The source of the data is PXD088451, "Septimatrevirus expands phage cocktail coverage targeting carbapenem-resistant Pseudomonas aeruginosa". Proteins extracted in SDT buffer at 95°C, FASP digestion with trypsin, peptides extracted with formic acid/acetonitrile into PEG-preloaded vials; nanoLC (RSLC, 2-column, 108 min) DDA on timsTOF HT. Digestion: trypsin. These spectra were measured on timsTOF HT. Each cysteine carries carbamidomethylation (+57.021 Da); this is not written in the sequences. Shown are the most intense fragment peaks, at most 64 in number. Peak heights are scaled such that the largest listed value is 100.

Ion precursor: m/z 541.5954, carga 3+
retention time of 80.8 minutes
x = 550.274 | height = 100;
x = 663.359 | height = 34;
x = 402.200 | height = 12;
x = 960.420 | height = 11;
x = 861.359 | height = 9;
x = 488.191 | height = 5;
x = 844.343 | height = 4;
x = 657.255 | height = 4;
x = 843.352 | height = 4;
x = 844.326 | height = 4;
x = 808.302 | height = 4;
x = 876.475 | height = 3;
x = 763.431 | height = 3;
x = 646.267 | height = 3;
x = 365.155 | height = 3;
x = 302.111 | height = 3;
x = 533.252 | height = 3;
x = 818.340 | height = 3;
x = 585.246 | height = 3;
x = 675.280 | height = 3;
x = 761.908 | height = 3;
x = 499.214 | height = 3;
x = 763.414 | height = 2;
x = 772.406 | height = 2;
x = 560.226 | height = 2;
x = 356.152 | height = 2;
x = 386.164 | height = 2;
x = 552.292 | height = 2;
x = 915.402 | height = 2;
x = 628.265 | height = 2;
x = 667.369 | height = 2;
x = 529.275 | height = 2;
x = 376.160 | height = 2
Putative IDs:
- WDWASTNVIFNNR, 99%
PTMs: none
Precursor mass error: +0.4 ppm
Matched intensity: 78%
Cleavages seen: 7 of 12
Neutral mass: 1621.764 Da
Labelled peaks: 302.111 b2, 376.160 int. FNN, 402.200 int. STNV, 488.191 b3, 533.252 y4-NH3, 550.274 y4, 646.267 b5, 663.359 y5, 843.352 b7-H2O, 844.326 b7-NH3, 861.359 b7, 876.475 y7, 960.420 b8